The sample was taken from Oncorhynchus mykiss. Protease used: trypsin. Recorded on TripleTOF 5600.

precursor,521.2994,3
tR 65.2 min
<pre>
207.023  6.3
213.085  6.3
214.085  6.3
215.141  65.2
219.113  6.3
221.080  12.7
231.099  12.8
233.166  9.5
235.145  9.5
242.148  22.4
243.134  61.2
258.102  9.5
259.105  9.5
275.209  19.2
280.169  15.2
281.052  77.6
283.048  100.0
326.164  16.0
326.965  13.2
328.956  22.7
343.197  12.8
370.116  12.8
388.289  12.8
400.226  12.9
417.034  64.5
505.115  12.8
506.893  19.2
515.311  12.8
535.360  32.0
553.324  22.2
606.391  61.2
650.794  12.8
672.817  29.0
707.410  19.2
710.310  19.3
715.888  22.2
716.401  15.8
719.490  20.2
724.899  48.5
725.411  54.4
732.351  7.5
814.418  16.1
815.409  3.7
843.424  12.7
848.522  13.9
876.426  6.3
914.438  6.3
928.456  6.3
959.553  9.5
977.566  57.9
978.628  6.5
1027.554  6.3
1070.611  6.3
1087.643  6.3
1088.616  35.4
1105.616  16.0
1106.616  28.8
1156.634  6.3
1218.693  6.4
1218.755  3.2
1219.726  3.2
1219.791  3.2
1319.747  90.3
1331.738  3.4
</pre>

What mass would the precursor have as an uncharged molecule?
Result 1560.876 Da; calc: (m/z − 1.00728) × 3.

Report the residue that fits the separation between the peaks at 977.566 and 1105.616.
Here the gap is 128.050, a match for glutamine (Q) with its residue mass of 128.059.

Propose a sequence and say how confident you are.
1. IETLQEEIAFLKK (99%)

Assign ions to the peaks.
int(ET-18) (213.09) | a2 (215.14) | int(AF) (219.11) | int(ET) (231.10) | int(LQ) (242.15) | b2 (243.13) | y2 (275.21) | int(TLQ) (343.20) | y3 (388.29) | y4 (535.36) | y9^2 (553.32) | y5 (606.39) | y12-18^2 (715.89) | y12-17^2 (716.40) | y6 (719.49) | y12^2 (724.90) | a7 (815.41) | b7 (843.42) | y7 (848.52) | y8-18 (959.55) | y8 (977.57) | y9-17 (1088.62) | y9 (1105.62) | y10 (1218.69) | y11 (1319.75)

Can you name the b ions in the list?
b2 and b7.

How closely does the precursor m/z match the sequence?
Computed m/z 521.2994, giving 0.0 ppm error.

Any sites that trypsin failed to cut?
Yes, 1: after K12.

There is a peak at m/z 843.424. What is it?
What appears at m/z 843.424 is b7, namely the first 7 residues (IETLQEE), charge 1+.